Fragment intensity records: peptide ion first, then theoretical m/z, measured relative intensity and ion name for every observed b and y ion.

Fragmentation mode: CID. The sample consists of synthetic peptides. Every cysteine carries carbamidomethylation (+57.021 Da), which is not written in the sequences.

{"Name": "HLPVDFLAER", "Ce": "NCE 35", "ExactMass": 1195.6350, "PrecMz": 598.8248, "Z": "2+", "mz": [175.12, 251.15, 304.16, 318.18, 348.20, 375.20, 425.23, 447.25, 447.27, 473.75, 488.28, 530.30, 562.30, 635.35, 709.37, 750.38, 822.45, 849.45, 893.49, 946.50, 1022.53, 1059.58], "intensity": [1, 321, 1, 1, 1, 3, 1, 4, 4, 11, 3, 47, 33, 52, 2, 11, 4, 7, 2, 999, 7, 23], "assignment": ["y1+", "b2+", "y2+", "y5++", "b3+", "y3+", "y7++", "b8++", "b4+", "y8++", "y4+", "y9++", "b5+", "y5+", "b6+", "y6+", "b7+", "y7+", "b8+", "y8+", "b9+", "y9+"]}

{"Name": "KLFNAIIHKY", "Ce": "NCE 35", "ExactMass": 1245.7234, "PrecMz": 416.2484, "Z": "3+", "mz": [155.59, 182.08, 195.13, 224.12, 242.19, 252.15, 280.66, 287.67, 310.18, 337.21, 344.21, 400.76, 429.75, 447.24, 469.28, 503.28, 503.30, 533.33, 560.32, 574.33, 673.40, 687.42, 744.44, 800.50, 858.48, 937.56], "intensity": [4, 762, 2, 29, 8, 13, 141, 26, 111, 64, 37, 34, 17, 226, 47, 265, 265, 69, 999, 326, 55, 85, 8, 9, 12, 2], "assignment": ["y2++", "y1+", "b3++", "y3++", "b2+", "b4++", "y4++", "b5++", "y2+", "y5++", "b6++", "b7++", "y7++", "y3+", "b8++", "y8++", "b4+", "b9++", "y4+", "b5+", "y5+", "b6+", "y6+", "b7+", "y7+", "b8+"]}

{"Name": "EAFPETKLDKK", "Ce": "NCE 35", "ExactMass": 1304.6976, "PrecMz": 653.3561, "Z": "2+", "mz": [201.09, 275.21, 348.16, 366.73, 390.23, 402.20, 431.26, 445.21, 479.78, 503.32, 516.26, 553.32, 574.25, 580.30, 588.83, 631.41, 675.30, 732.46, 803.39, 861.50, 916.48, 958.56, 1031.50, 1105.63, 1159.60, 1176.66], "intensity": [82, 446, 96, 3, 39, 12, 9, 4, 738, 67, 12, 656, 25, 119, 310, 177, 6, 159, 18, 72, 46, 999, 769, 48, 216, 5], "assignment": ["b2+", "y2+", "b3+", "y6++", "y3+", "b7++", "y7++", "b4+", "y8++", "y4+", "b9++", "y9++", "b5+", "b10++", "y10++", "y5+", "b6+", "y6+", "b7+", "y7+", "b8+", "y8+", "b9+", "y9+", "b10+", "y10+"]}

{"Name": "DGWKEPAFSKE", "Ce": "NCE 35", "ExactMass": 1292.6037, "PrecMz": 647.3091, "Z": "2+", "mz": [276.16, 291.15, 357.17, 359.14, 363.19, 392.68, 404.20, 466.22, 468.25, 487.23, 510.26, 561.28, 573.78, 581.29, 589.80, 616.27, 678.35, 713.33, 784.36, 807.39, 931.43, 935.48, 1018.46, 1121.56, 1146.56, 1178.58], "intensity": [55, 1, 2, 84, 110, 1, 4, 7, 72, 47, 82, 87, 91, 67, 999, 223, 455, 11, 90, 198, 248, 198, 233, 4, 27, 1], "assignment": ["y2+", "y5++", "b6++", "b3+", "y3+", "b7++", "y7++", "b8++", "y8++", "b4+", "y4+", "y9++", "b10++", "y5+", "y10++", "b5+", "y6+", "b6+", "b7+", "y7+", "b8+", "y8+", "b9+", "y9+", "b10+", "y10+"]}

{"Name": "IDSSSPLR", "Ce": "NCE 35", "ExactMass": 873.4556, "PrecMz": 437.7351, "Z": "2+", "mz": [175.12, 229.12, 236.65, 280.16, 288.20, 316.15, 323.68, 381.19, 385.26, 403.18, 472.29, 490.21, 559.32, 587.27, 646.35, 700.35, 761.38], "intensity": [35, 283, 2, 3, 12, 64, 15, 17, 499, 68, 474, 55, 161, 4, 999, 10, 163], "assignment": ["y1+", "b2+", "y4++", "y5++", "y2+", "b3+", "y6++", "y7++", "y3+", "b4+", "y4+", "b5+", "y5+", "b6+", "y6+", "b7+", "y7+"]}

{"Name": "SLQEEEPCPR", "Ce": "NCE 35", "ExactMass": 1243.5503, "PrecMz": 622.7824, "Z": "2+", "mz": [175.12, 201.12, 272.17, 329.18, 329.65, 394.17, 432.20, 458.22, 522.72, 529.26, 579.27, 587.27, 658.30, 716.31, 787.34, 813.36, 916.38, 973.39, 1044.44, 1070.45, 1157.53], "intensity": [2, 29, 105, 61, 61, 4, 44, 106, 680, 999, 21, 164, 402, 385, 285, 21, 370, 91, 84, 7, 1], "assignment": ["y1+", "b2+", "y2+", "b3+", "y5++", "y6++", "y3+", "b4+", "y8++", "y4+", "y9++", "b5+", "y5+", "b6+", "y6+", "b7+", "y7+", "b8+", "y8+", "b9+", "y9+"]}

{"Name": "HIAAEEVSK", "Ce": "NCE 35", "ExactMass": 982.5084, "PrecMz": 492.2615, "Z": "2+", "mz": [147.11, 197.12, 234.14, 251.15, 296.15, 322.19, 326.16, 331.67, 333.21, 367.19, 393.22, 419.21, 423.73, 462.26, 522.27, 591.30, 651.31, 662.34, 733.37, 750.38, 837.41, 846.46], "intensity": [9, 2, 79, 320, 5, 35, 4, 4, 81, 3, 34, 20, 18, 114, 62, 43, 112, 192, 999, 151, 65, 350], "assignment": ["y1+", "b4++", "y2+", "b2+", "y5++", "b3+", "b6++", "y6++", "y3+", "y7++", "b4+", "b8++", "y8++", "y4+", "b5+", "y5+", "b6+", "y6+", "y7+", "b7+", "b8+", "y8+"]}

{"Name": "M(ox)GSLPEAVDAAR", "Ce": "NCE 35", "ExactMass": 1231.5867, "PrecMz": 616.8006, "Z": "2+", "mz": [175.12, 205.06, 246.16, 292.10, 317.19, 405.18, 414.71, 432.22, 471.26, 502.23, 514.77, 531.29, 543.28, 602.33, 631.28, 702.31, 731.37, 801.38, 828.42, 916.41, 941.51, 987.45, 1028.54, 1058.48, 1085.56], "intensity": [3, 104, 12, 108, 30, 113, 49, 98, 47, 15, 11, 55, 14, 52, 16, 24, 17, 57, 999, 31, 158, 11, 33, 16, 14], "assignment": ["y1+", "b2+", "y2+", "b3+", "y3+", "b4+", "y8++", "y4+", "y9++", "b5+", "y10++", "y5+", "y11++", "y6+", "b6+", "b7+", "y7+", "b8+", "y8+", "b9+", "y9+", "b10+", "y10+", "b11+", "y11+"]}

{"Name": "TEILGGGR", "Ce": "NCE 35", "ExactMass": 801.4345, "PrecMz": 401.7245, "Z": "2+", "mz": [175.12, 230.14, 231.10, 232.14, 286.68, 289.16, 344.18, 346.18, 351.20, 457.27, 459.27, 514.29, 571.31, 572.35, 628.33, 701.39], "intensity": [9, 7, 721, 39, 41, 79, 484, 665, 7, 314, 618, 39, 7, 999, 2, 5], "assignment": ["y1+", "y5++", "b2+", "y2+", "y6++", "y3+", "b3+", "y4+", "y7++", "b4+", "y5+", "b5+", "b6+", "y6+", "b7+", "y7+"]}

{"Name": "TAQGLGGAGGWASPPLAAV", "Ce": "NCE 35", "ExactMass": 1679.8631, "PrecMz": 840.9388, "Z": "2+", "mz": [260.16, 301.15, 358.17, 470.30, 471.26, 528.28, 567.35, 585.30, 654.38, 656.34, 713.36, 725.42, 770.38, 911.50, 956.46, 968.52, 1025.54, 1027.50, 1096.58, 1114.53, 1153.60, 1210.62, 1211.58, 1323.71, 1380.73, 1421.72, 1492.75, 1563.79, 1579.82], "intensity": [9, 23, 15, 18, 92, 33, 976, 43, 458, 100, 22, 239, 124, 50, 201, 68, 91, 564, 227, 999, 47, 166, 34, 28, 40, 197, 78, 3, 4], "assignment": ["y3+", "b3+", "b4+", "y5+", "b5+", "b6+", "y6+", "b7+", "y7+", "b8+", "b9+", "y8+", "b10+", "y9+", "b11+", "y10+", "y11+", "b12+", "y12+", "b13+", "y13+", "y14+", "b14+", "y15+", "y16+", "b16+", "b17+", "b18+", "y18+"]}

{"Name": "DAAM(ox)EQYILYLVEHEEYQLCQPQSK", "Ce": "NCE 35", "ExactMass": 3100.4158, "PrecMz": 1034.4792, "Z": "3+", "mz": [294.16, 362.20, 374.18, 405.14, 430.72, 459.26, 494.75, 534.19, 576.28, 587.31, 662.24, 705.32, 747.35, 773.85, 825.31, 838.37, 846.90, 860.43, 887.91, 911.42, 938.39, 944.45, 975.94, 988.49, 1025.98, 1051.48, 1057.47, 1082.52, 1121.50, 1139.06, 1151.55, 1178.05, 1214.54, 1220.60, 1258.06, 1280.59, 1284.63, 1322.09, 1327.62, 1349.15, 1370.62, 1409.64, 1422.66, 1426.69, 1434.65, 1458.18, 1478.16, 1493.70, 1546.70, 1555.73, 1675.74, 1692.79, 1774.81, 1821.84, 1887.89, 1950.88], "intensity": [1, 4, 5, 69, 3, 208, 7, 40, 18, 55, 46, 4, 240, 87, 71, 93, 7, 184, 240, 20, 75, 284, 69, 113, 25, 45, 45, 470, 140, 519, 116, 194, 63, 699, 107, 37, 584, 125, 45, 999, 36, 32, 423, 42, 25, 143, 31, 2, 16, 10, 11, 5, 3, 4, 2, 13], "assignment": ["y5++", "y3+", "y6++", "b4+", "y7++", "y4+", "y8++", "b5+", "y9++", "y5+", "b6+", "y11++", "y6+", "y12++", "b7+", "y13++", "b14++", "y7+", "y14++", "b15++", "b8+", "y15++", "b16++", "y8+", "y16++", "b9+", "b17++", "y17++", "b18++", "y18++", "y9+", "b19++", "b10+", "y19++", "b20++", "y10+", "y20++", "b21++", "b11+", "y21++", "b22++", "y11+", "y22++", "b12+", "b23++", "y23++", "b24++", "y24++", "y12+", "b13+", "y13+", "b14+", "y14+", "b15+", "y15+", "b16+"]}

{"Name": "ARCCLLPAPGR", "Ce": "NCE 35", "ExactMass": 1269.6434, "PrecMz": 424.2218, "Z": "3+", "mz": [165.10, 175.12, 200.62, 228.15, 232.14, 249.15, 305.69, 329.19, 331.15, 362.23, 387.69, 388.18, 400.23, 436.22, 442.24, 471.74, 497.28, 520.26, 522.26, 548.21, 548.77, 600.31, 610.37, 661.29, 723.45, 774.37, 942.46], "intensity": [1, 3, 2, 1, 5, 226, 13, 35, 42, 3, 999, 999, 14, 7, 3, 16, 599, 38, 3, 2, 3, 3, 11, 22, 1, 77, 1], "assignment": ["y3++", "y1+", "y4++", "b2+", "y2+", "y5++", "y6++", "y3+", "b5++", "y7++", "b6++", "b3+", "y4+", "b7++", "y8++", "b8++", "y5+", "b9++", "y9++", "b4+", "b10++", "y10++", "y6+", "b5+", "y7+", "b6+", "b8+"]}

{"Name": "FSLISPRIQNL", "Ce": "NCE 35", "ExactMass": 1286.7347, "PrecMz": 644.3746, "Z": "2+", "mz": [235.11, 246.14, 322.20, 348.19, 370.72, 374.20, 401.23, 414.24, 457.78, 461.28, 470.78, 487.29, 521.81, 527.32, 548.31, 570.84, 578.83, 645.36, 740.44, 801.46, 827.47, 914.55, 940.56, 1042.60, 1053.64, 1140.67, 1156.65], "intensity": [23, 28, 3, 127, 4, 13, 3, 8, 2, 182, 22, 9, 11, 169, 99, 38, 146, 1, 480, 20, 999, 46, 262, 102, 55, 8, 3], "assignment": ["b2+", "y2+", "y5++", "b3+", "y6++", "y3+", "b7++", "y7++", "b8++", "b4+", "y8++", "y4+", "b9++", "y9++", "b5+", "y10++", "b10++", "b6+", "y6+", "b7+", "y7+", "b8+", "y8+", "b9+", "y9+", "y10+", "b10+"]}